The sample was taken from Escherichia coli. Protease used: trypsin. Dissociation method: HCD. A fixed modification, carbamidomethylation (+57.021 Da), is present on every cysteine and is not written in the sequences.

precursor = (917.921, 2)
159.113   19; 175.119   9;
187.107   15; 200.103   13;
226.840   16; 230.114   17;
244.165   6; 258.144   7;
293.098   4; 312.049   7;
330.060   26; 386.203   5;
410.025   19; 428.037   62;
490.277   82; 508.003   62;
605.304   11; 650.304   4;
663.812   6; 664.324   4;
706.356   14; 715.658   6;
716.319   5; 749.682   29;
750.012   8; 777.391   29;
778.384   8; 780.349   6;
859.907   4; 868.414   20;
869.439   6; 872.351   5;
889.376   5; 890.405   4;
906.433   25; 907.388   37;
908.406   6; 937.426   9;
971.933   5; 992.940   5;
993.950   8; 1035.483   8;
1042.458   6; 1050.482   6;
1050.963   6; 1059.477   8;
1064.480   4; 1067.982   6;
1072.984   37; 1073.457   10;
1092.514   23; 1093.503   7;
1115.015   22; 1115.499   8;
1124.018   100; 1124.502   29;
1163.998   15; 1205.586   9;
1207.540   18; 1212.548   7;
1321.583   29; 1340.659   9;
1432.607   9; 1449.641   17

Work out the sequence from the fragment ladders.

The neutral mass calculated from the precursor m/z 917.921 and charge 2+ is 1833.827 Da.

Start at 19.018 (water plus a proton) and follow the y series from the C-terminus:
y1 175.119: +156.101 = R
y ion 490.277: +315.158 = an unresolved gap
y ion 605.304: +115.027 = D
y ion 706.356: +101.052 = T
y ion 777.391: +71.035 = A
y ion 906.433: +129.042 = E
y ion 1092.514: +186.081 = W
y ion 1207.540: +115.026 = D
y ion 1321.583: +114.043 = N
y ion 1449.641: +128.058 = Q
From: last y ion; to: whole peptide (MH+); difference: 385.19 = an unresolved gap

For the b series, read from the N-terminus and start from a proton (1.007):
b2 187.107: +186.100 = possibly S + V
b3 258.144: +71.037 = A
b4 386.203: +128.059 = Q

The steps fix [186.100]AQQNDWEATD[315.158]R, where a mass stands for residues that they leave open.

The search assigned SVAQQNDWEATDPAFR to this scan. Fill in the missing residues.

186.100 = SV (calculated 186.100)
315.158 = PAF (calculated 315.158)
Peptide mass: 1833.828 Da (calculated).

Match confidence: 0.99
Interpreted peaks: 159.113 a2 | 175.119 y1 | 187.107 b2 | 258.144 b3 | 386.203 b4 | 490.277 y4 | 605.304 y5 | 706.356 y6 | 716.319 y12-H2O++ | 777.391 y7 | 780.349 y13-H2O++ | 906.433 y8 | 1092.514 y9 | 1207.540 y10 | 1321.583 y11 | 1432.607 y12-NH3 | 1449.641 y12